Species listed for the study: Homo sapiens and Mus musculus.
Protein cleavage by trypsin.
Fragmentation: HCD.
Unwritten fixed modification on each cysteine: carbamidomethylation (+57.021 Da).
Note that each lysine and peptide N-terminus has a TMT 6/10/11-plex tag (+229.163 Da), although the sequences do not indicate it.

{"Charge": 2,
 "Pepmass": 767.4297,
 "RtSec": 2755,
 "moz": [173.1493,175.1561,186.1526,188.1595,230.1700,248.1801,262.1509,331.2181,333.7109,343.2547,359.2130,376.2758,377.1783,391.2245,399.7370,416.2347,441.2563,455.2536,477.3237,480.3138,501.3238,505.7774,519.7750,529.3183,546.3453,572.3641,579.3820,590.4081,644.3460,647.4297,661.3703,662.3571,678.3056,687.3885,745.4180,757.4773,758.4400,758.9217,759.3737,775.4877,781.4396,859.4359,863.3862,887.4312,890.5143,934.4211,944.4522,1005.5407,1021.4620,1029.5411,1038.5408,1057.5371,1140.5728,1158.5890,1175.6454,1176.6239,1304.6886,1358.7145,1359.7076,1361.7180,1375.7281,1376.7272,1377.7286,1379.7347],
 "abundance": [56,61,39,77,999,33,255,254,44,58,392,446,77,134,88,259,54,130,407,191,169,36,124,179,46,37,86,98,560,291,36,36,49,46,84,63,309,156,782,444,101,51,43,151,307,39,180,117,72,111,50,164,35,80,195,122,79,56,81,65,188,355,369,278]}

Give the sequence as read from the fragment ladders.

The precursor's neutral mass is 1532.845 Da, given m/z 767.4297 and charge 2+.

Here is the y series, read from the C-terminus and starting from water plus a proton (19.018):
y1 376.2758: +357.2580 = K(+229.16)
y2 477.3237: +101.0479 = T
y3 590.4081: +113.0844 = L/I
y4 647.4297: +57.0216 = G
y5 775.4877: +128.0580 = Q
y6 890.5143: +115.0266 = D
y7 1005.5407: +115.0264 = D
y9 1175.6454: +170.1047 = maybe A + V, or G + L/I; order not shown
Mass difference, last y ion to MH+: 358.21 = E with the terminal +229.16

b series, reading in from the N-terminus, initial value a proton (1.007):
b1 359.2130: +358.2057 = E with the terminal +229.16
b2 416.2347: +57.0217 = G
b3 529.3183: +113.0836 = L/I
b4 644.3460: +115.0277 = D
b5 759.3737: +115.0277 = D
b6 887.4312: +128.0575 = Q
b7 944.4522: +57.0210 = G
b8 1057.5371: +113.0849 = L/I
b9 1158.5890: +101.0519 = T
Interval from the last b ion to the full peptide (MH+ less H2O): 357.25 = K(+229.16)

Peptide: EGLDDQGLTK | calculated mass: 1532.845 Da. Telling L from I takes more than these masses.

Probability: 0.99
Annotation: 230.17 -> whole tag, 331.22 -> a1, 359.21 -> b1, 376.28 -> y1, 416.23 -> b2, 477.32 -> y2, 501.32 -> a3, 529.32 -> b3, 590.41 -> y3, 644.35 -> b4, 647.43 -> y4, 757.48 -> y5-H2O, 758.92 -> p-NH3^2, 759.37 -> b5, 775.49 -> y5, 859.44 -> a6, 887.43 -> b6, 890.51 -> y6, 944.45 -> b7, 1005.54 -> y7, 1029.54 -> a8, 1057.54 -> b8, 1140.57 -> b9-H2O, 1158.59 -> b9, 1175.65 -> y9
Probably co-isolated: IHVSDQELQSANASVDDSR (3+), giving 262.15 -> y2, 377.18 -> y3, 480.31 -> b2, 579.38 -> b3, 678.31 -> y6, 781.44 -> b5, 863.39 -> y8, 934.42 -> y9, 1021.46 -> y10, 1038.54 -> b7